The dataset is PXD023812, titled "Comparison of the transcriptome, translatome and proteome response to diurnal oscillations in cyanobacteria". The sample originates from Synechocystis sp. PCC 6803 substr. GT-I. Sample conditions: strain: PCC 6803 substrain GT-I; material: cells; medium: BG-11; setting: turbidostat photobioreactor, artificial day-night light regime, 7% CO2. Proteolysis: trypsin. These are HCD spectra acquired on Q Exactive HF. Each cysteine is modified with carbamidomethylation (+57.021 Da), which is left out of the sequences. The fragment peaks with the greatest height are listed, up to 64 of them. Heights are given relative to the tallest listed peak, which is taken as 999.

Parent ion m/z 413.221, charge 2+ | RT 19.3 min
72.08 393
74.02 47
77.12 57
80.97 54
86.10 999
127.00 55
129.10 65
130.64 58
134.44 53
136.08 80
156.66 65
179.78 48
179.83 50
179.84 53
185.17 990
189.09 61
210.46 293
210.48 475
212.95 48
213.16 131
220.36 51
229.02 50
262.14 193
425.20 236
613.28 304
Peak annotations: y2 at 262.14; y3 at 425.20; y5 at 613.28; b2 at 213.16; y1-H2O at 129.10; a2 at 185.17; internal-ST at 189.09; Imm-V at 72.08; Imm-L/I at 86.10; Imm-Y at 136.08
Best match: LVSTYDK
Match probability: 85%
Other contenders: none in contention
Theoretical neutral mass: 824.4280 Da; Matched intensity: 70%; Bond coverage: 3 of 6; Protein match: Phycobiliprotein ApcE (apcE, Q55544); Residues: 726-732; Neutral mass: 824.427 Da; Residues whose order the peaks leave open: L1-V2, S3-T4, D6-K7